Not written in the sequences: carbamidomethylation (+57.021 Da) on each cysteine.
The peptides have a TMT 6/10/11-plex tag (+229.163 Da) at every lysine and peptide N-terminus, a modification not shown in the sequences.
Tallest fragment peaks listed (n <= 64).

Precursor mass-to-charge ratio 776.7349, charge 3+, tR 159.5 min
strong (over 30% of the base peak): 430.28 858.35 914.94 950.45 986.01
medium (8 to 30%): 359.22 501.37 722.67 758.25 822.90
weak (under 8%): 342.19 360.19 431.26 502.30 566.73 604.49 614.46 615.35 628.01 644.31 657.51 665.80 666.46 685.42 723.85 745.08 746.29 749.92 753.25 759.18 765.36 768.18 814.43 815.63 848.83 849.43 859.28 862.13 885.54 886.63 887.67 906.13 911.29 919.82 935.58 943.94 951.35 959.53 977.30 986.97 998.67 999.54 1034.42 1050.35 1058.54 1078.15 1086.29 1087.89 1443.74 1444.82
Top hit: SLDVGEEGDQAIAEALAAPSR
Posterior probability: 0.99
Not ruled out: none found
Mods: only the fixed ones
Chemical formula: C95[13C]4H163N26[15N]O37
Calculated monoisotopic mass: 2327.1808 Da
Mass error: +0.9 ppm
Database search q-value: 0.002
Observed mass: 2327.183 Da
Peptide ends: one end was not made by the enzyme
Residues the ladder does not order: S1-A11, E14-A15, P19-R21
Peak assignments:
359.22 → y3
430.28 → y4
501.37 → y5
614.46 → y6
885.54 → y9
998.67 → y10
665.80 → b11 2+
1443.74 → b12
722.67 → b12 2+
758.25 → b13 2+
858.35 → b15 2+
914.94 → b16 2+
950.45 → y19 2+ or b17 2+
360.19 → y3 iso1
431.26 → y4 iso1
502.30 → y5 iso1
615.35 → y6 iso1
999.54 → y10 iso1
1444.82 → b12 iso1

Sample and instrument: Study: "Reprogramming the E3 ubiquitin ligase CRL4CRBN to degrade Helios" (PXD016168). The sample is from Homo sapiens. The enzyme used for digestion was trypsin. Spectra were recorded on Orbitrap Fusion Lumos using CID fragmentation. The fragment scans are low resolution (about ±0.5 m/z).